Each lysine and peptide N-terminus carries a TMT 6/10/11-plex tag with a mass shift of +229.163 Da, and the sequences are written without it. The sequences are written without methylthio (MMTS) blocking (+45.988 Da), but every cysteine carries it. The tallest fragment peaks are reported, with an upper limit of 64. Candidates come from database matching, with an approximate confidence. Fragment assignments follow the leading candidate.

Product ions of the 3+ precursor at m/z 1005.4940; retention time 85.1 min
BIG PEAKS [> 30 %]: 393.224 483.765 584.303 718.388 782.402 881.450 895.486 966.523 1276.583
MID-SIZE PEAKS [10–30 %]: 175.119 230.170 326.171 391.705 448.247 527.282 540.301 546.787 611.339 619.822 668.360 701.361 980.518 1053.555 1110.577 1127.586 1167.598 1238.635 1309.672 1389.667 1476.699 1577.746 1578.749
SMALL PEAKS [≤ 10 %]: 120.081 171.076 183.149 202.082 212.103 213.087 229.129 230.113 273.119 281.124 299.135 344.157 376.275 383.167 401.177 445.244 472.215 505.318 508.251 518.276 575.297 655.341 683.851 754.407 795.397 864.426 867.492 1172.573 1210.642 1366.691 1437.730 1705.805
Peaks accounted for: 175.119 -> y1 +R | 393.224 -> y3 +FA | 508.251 -> y4 +D | 718.388 -> y6 +PL | 881.450 -> y7 +Y | 980.518 -> y8 +V | 1127.586 -> y9 +F | 1276.583 -> y10 +C | 1389.667 -> y11 +L | 1476.699 -> y12 +S | 1577.746 -> y13 +T | 1705.805 -> y15 +GA | 540.301 -> b2 +YF | 611.339 -> b3 +A | 668.360 -> b4 +G | 782.402 -> b5 +N | 895.486 -> b6 +L | 966.523 -> b7 +A | 1053.555 -> b8 +S | 1110.577 -> b9 +G | 1167.598 -> b10 +G | 1238.635 -> b11 +A | 1309.672 -> b12 +A | 1366.691 -> b13 +G | 1437.730 -> b14 +A | 229.129 -> y2-NH3 | 701.361 -> y6-NH3 | 864.426 -> y7-NH3 | 754.407 -> a5 | 867.492 -> a6 | 1210.642 -> a11 | 202.082 -> SGG internal | 212.103 -> GAT-H2O internal | 230.113 -> GAT internal | 273.119 -> ASGG internal | 326.171 -> PLD internal | 120.081 -> imm. F | 230.170 -> whole tag | 1578.749 -> y13 M+1
Best candidate: YFAGNLASGGAAGATSLCFVYPLDFAR
P(correct): 0.99
Calculated mass: 3013.4669 Da | Error: -2.2 ppm | Matched intensity: 75% | Bond coverage: 23 of 26 | Observed mass: 3013.460 Da

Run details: Sampled organism(s): Mus musculus. The digestion used trypsin. Measurements were performed with Orbitrap Fusion Lumos as the instrument.